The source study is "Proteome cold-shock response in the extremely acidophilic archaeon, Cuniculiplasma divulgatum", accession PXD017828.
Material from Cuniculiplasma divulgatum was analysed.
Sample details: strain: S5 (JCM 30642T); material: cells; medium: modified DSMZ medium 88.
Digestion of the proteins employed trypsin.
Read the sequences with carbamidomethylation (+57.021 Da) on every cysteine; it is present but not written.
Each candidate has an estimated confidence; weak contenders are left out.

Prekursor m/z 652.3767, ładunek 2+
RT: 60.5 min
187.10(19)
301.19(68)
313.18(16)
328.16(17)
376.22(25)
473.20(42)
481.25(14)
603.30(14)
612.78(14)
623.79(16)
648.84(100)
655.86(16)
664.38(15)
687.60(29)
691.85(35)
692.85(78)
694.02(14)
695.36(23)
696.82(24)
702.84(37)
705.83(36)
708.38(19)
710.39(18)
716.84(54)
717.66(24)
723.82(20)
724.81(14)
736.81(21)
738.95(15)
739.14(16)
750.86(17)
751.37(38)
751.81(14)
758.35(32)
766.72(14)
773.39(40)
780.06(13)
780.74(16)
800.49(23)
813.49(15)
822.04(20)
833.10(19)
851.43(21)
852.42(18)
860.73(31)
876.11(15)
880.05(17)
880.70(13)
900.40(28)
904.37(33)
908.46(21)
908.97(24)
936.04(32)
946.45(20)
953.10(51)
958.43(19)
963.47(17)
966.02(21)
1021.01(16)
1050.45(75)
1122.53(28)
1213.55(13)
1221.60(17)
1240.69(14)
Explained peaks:
301.19 → y3
800.49 → y8
187.10 → b2
Call: SVAFVLVSTVPGK (prob. 90%)
Modifications: none | Chemical formula: C61H102N14O17 | Mass error: -12.2 ppm | Share of listed intensity explained: 7% | Taxon: Cuniculiplasma divulgatum | Order not shown by the fragments: S1-V2, A3-V5, L6-V10, P11-K13